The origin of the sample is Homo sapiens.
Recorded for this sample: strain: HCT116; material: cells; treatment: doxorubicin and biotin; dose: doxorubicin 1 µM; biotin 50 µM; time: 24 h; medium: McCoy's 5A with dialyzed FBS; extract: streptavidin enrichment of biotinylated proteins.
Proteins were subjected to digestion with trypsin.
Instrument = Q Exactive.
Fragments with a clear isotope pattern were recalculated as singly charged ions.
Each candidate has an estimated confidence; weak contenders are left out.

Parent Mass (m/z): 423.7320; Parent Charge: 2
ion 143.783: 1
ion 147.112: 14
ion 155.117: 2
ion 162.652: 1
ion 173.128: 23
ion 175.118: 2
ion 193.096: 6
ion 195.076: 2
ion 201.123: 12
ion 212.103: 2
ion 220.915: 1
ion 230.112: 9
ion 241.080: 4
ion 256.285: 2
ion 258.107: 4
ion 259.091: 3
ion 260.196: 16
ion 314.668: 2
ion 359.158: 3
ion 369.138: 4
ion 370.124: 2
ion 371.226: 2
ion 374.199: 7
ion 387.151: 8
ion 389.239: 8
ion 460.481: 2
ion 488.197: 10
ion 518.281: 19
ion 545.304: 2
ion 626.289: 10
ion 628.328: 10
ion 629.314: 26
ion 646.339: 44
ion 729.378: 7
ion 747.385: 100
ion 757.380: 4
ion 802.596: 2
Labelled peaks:
  147.11 y1 +K
  260.20 y2 +I
  389.24 y3 +E
  518.28 y4 +E
  646.34 y5 +Q
  747.39 y6 +T
  374.20 y6^2
  201.12 b2 +VT
  371.23 y3-18
  628.33 y5-18
  629.31 y5-17
  314.67 y5-18^2
  729.38 y6-18
  173.13 a2
  212.10 int. TQ-18
  230.11 int. TQ
  241.08 int. EE-18
  258.11 int. QE
  259.09 int. EE
  359.16 int. TQE
  369.14 int. QEE-18
  387.15 int. QEE
  488.20 int. TQEE
Rank 1: VTQEEIK, probability 99%
Modifications: none | Elemental formula: C36H63N9O14 | Theoretical neutral mass: 845.4494 Da | Precursor error: -0.0 ppm | Intensity explained: 89% | Cleavages seen: 6 of 6 | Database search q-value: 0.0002 | Protein match: Histone deacetylase complex subunit SAP18 (SAP18, O00422) | Residues: 7-13 | Precursor neutral mass: 845.449 Da | Residues the ladder does not order: none